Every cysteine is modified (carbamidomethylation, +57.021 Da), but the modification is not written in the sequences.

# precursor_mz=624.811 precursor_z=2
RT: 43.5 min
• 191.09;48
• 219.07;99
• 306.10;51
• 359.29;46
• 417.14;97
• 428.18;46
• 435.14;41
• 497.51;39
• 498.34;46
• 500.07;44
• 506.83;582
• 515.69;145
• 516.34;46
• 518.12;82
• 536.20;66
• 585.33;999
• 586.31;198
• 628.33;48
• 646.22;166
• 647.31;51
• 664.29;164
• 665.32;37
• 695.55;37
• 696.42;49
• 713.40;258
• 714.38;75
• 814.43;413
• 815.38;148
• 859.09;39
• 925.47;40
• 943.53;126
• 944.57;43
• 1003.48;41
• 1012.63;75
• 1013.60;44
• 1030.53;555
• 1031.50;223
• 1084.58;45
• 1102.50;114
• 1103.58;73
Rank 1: SMSETQPELVK (confidence 99%)
Elemental formula: C52H89N13O20S | Monoisotopic mass: 1247.6068 Da | Intensity explained: 92% | Bonds covered: 8 of 10 | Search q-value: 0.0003 | Source protein: P95 outer membrane protein (P95, Q601C2) | Protein positions: 644-654 | Taxon: Mesomycoplasma hyopneumoniae
Fragment assignments: a2+ = 191.09; b2+ = 219.07; b3+ = 306.10; y3+ = 359.29; b4-H2O+ = 417.14; b4+ = 435.14; y9-H2O++ = 506.83; y9++ = 515.69; b5-H2O+ = 518.12; b5+ = 536.20; y5+ = 585.33; y5+ isotope = 586.31; b6-H2O+ = 646.22; b6+ = 664.29; b6+ isotope = 665.32; y6-NH3+ = 696.42; y6+ = 713.40; y6+ isotope = 714.38; y7+ = 814.43; y7+ isotope = 815.38; y8-H2O+ = 925.47; y8+ = 943.53; y8+ isotope = 944.57; b9+ = 1003.48; y9-H2O+ = 1012.63; y9+ = 1030.53; y9+ isotope = 1031.50; b10-H2O+ = 1084.58; b10+ = 1102.50; b10+ isotope = 1103.58

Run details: The study's record names Mesomycoplasma hyopneumoniae 232 and Mycoplasma feriruminatoris. Protein cleavage by trypsin. Fragmentation: CID; instrument: LTQ Orbitrap Velos. Fragment tolerance: 0.5 m/z.